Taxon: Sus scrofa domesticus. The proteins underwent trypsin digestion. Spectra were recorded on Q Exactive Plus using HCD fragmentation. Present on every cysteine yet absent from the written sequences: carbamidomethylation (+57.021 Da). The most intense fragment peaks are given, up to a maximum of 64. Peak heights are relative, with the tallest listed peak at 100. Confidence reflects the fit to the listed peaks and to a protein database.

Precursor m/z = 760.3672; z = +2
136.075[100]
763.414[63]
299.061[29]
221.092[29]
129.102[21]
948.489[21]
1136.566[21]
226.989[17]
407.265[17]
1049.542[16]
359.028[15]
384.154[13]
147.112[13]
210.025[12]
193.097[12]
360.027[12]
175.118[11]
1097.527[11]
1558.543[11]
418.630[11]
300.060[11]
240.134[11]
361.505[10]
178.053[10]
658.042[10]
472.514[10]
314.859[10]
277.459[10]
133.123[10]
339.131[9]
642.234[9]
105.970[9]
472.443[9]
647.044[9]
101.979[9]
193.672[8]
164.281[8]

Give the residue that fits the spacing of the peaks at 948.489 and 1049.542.
With a residue mass of 101.048, threonine (T) matches the gap of 101.053.

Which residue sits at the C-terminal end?
It is lysine (K).

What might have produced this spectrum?
YGYSTGQPCVFIK - confident

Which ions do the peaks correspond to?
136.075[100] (imm(Y))
763.414[63] (y6)
299.061[29] (unknown)
221.092[29] (b2)
129.102[21] (y1-18)
948.489[21] (y8)
1136.566[21] (y10)
226.989[17] (unknown)
407.265[17] (y3)
1049.542[16] (y9)
359.028[15] (unknown)
384.154[13] (b3)
147.112[13] (y1)
210.025[12] (unknown)
193.097[12] (a2)
360.027[12] (unknown)
175.118[11] (unknown)
1097.527[11] (unknown)
1558.543[11] (unknown)
418.630[11] (unknown)
300.060[11] (unknown)
240.134[11] (unknown)
361.505[10] (unknown)
178.053[10] (unknown)
658.042[10] (unknown)
472.514[10] (unknown)
314.859[10] (unknown)
277.459[10] (unknown)
133.123[10] (unknown)
339.131[9] (unknown)
642.234[9] (unknown)
105.970[9] (unknown)
472.443[9] (unknown)
647.044[9] (unknown)
101.979[9] (unknown)
193.672[8] (unknown)
164.281[8] (unknown)

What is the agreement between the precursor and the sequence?
A theoretical m/z of 760.3661 puts the error at +1.4 ppm.